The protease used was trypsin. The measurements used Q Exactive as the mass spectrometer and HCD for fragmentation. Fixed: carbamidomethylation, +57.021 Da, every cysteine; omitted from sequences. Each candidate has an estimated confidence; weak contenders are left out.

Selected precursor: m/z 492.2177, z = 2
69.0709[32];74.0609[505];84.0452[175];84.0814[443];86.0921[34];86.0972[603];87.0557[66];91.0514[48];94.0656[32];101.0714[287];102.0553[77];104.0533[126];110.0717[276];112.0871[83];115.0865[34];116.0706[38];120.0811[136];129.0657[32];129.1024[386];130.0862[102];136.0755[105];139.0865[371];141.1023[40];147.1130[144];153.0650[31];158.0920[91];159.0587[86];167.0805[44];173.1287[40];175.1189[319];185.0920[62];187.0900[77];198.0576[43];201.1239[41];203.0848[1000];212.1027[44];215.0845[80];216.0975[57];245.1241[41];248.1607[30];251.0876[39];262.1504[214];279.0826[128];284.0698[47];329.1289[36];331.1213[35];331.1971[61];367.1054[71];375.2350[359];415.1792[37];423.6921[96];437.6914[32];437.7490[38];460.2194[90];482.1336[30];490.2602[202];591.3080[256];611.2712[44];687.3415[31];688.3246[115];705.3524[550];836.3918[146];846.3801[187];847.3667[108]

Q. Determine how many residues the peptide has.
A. 8 residues in total.

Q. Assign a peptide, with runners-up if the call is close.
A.
1. M(ox)MNTDLSR - very strong

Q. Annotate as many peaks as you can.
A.
74.0609,immonium T
86.0972,immonium L/I
87.0557,immonium N
104.0533,immonium M
112.0871,immonium R-NH3
158.0920,y1-NH3
175.1189,y1
215.0845,b2-CH4SO
245.1241,y2-NH3
251.0876,a2
262.1504,y2
279.0826,b2
329.1289,b3-CH4SO
331.1213,internal-NTD
375.2350,y3
460.2194,precursor-CH4SO^2
490.2602,y4
591.3080,y5
687.3415,y6-H2O
688.3246,y6-NH3
705.3524,y6
836.3918,y7

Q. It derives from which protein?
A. Large ribosomal subunit protein uL4 (Rpl4, Q9D8E6), residues 284 to 291.